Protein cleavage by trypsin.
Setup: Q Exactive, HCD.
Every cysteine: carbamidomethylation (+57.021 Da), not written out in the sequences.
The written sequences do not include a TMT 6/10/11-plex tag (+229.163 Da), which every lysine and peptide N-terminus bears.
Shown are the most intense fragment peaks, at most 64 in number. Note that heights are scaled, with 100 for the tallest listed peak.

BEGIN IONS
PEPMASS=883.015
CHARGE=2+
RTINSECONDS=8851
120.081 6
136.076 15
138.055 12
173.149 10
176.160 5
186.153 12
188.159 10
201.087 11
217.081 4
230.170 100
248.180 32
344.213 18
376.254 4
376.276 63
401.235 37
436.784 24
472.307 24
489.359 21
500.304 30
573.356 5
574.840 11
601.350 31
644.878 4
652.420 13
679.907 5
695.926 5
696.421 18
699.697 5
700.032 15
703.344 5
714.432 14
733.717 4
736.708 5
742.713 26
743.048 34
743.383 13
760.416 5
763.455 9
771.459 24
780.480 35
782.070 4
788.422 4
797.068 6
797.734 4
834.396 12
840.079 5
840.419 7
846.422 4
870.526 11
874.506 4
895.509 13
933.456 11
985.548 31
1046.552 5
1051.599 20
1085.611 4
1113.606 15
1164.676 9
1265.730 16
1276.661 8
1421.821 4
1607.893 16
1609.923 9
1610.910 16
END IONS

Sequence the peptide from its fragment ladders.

Precursor m/z 883.015, charge 2+, neutral mass 1764.015 Da.

y series, reading in from the C-terminus, initial value water plus a proton (19.018):
y1 376.276: +357.258 = K(+229.16)
y2 489.359: +113.083 = L/I
y3 652.420: +163.061 = Y
y4 780.480: +128.060 = Q
y5 895.509: +115.029 = D
y 1051.599: +156.090 = maybe R, or G + V; order not shown
y 1164.676: +113.077 = L/I
y 1265.730: +101.054 = T
y 1421.821: +156.091 = maybe R, or G + V; order not shown
Gap from the last y ion to MH+: 343.20 = N with the terminal +229.16

b series | from N-terminus | start H+ (1.007):
b1 344.213: +343.206 = N with the terminal +229.16
b2 401.235: +57.022 = G
b3 500.304: +99.069 = V
b4 601.350: +101.046 = T
b5 714.432: +113.082 = L/I
b6 771.459: +57.027 = G
b7 870.526: +99.067 = V
b8 985.548: +115.022 = D
b9 1113.606: +128.058 = Q
b10 1276.661: +163.055 = Y
From the last b ion up to MH+ less water: 470.35 = maybe K(+229.16) + L/I; order not shown

Peptide matched to the spectrum: NGVTLGVDQYLK, computed mass 1764.019 Da. The steps do not tell L from I, so the letters chosen there are not shown by the ladders.

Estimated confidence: near certain
Explained peaks:
- 376.276: y1+
- 489.359: y2+
- 652.420: y3+
- 780.480: y4+
- 895.509: y5+
- 1051.599: y7+
- 1164.676: y8+
- 1265.730: y9+
- 1421.821: y11+
- 344.213: b1+
- 401.235: b2+
- 500.304: b3+
- 601.350: b4+
- 714.432: b5+
- 771.459: b6+
- 870.526: b7+
- 985.548: b8+
- 1113.606: b9+
- 1276.661: b10+
- 763.455: y4-NH3+
- 696.421: b5-H2O+
- 472.307: a3+
- 573.356: a4+
- 1085.611: a9+
- 874.506: precursor-NH3++
- 136.076: immonium Y
- 230.170: cleaved tag